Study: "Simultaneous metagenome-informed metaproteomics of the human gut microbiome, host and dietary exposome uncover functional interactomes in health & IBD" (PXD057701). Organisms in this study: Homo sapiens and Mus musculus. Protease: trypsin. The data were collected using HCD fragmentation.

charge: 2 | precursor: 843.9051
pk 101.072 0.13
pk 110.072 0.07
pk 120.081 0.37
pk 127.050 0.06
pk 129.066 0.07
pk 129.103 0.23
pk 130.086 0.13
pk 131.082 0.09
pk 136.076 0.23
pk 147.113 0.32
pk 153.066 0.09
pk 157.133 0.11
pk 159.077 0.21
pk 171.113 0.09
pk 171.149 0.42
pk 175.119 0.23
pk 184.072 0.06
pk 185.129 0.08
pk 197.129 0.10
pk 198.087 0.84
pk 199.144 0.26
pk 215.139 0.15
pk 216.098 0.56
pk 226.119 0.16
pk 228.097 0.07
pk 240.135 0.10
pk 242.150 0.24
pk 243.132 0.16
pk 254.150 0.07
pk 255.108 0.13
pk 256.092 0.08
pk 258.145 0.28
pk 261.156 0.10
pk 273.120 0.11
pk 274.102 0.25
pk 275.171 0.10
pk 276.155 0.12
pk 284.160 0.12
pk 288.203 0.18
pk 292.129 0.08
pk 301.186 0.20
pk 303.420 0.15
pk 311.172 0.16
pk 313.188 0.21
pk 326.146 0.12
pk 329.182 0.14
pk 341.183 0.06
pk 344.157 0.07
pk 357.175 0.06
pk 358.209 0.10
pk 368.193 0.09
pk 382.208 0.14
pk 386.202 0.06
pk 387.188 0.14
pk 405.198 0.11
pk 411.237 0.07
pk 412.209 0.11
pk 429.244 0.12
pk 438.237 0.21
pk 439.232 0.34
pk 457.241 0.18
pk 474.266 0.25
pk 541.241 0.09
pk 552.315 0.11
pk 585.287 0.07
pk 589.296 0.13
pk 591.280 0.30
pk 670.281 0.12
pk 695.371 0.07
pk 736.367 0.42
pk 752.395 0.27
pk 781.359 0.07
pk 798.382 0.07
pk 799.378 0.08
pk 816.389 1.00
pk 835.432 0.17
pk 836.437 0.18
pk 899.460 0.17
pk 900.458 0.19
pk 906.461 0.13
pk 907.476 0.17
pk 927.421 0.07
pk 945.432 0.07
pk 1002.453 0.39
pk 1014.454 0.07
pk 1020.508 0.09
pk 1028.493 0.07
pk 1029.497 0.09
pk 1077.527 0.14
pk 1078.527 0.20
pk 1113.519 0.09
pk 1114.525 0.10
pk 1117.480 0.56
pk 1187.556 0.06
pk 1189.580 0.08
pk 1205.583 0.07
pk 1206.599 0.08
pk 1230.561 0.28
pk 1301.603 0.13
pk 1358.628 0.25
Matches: no reliable match